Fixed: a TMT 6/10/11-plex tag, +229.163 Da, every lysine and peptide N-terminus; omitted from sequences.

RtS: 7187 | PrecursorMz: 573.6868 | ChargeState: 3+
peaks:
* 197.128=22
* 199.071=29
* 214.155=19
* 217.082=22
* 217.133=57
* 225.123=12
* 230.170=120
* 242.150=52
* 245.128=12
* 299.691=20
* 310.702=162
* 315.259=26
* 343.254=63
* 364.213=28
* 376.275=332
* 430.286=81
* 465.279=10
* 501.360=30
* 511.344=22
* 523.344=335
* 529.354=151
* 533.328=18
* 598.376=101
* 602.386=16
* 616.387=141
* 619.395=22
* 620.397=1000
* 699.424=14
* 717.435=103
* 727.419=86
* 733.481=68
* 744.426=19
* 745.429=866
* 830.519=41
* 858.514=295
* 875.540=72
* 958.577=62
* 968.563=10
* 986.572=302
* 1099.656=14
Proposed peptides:
#1 ISVSELQIPFK - very strong, 99%
Modified residues: only the fixed ones | Share of listed intensity explained: 95% | Bond coverage: 10 of 10 | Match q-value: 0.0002 | Protein's organism: Drosophila melanogaster | Observed mass: 1718.039 Da | Order not shown by the fragments: none
Assignments:
* 620.40 = y3
* 745.43 = b5
* 523.34 = y2
* 376.28 = y1
* 986.57 = b7
* 858.51 = b6
* 310.70 = y3^2
* 529.35 = b3
* 616.39 = b4
* 230.17 = whole tag
* 717.44 = a5
* 598.38 = b4-H2O
* 727.42 = b5-H2O
* 430.29 = b2
* 733.48 = y4
* 343.25 = b1
* 958.58 = a7
* 217.13 = internal PF-CO
* 242.15 = internal LQ
* 830.52 = a6
* 501.36 = a3
* 199.07 = internal SE-H2O
* 315.26 = a1
* 511.34 = b3-H2O
* 217.08 = internal SE
* 214.16 = internal LQ-CO
* 602.39 = y3-H2O
* 1099.66 = b8
* 245.13 = internal PF
* 968.56 = b7-H2O

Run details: Taxon: Drosophila melanogaster. Recorded for this sample: run type: fraction series; strain: w1118; material: thorax (skeletal muscle), male; mixed conditions: age 1 week and 8 weeks; fraction: 8. Enzymatic digestion was performed using trypsin. Recorded with HCD fragmentation (instrument: Orbitrap Fusion).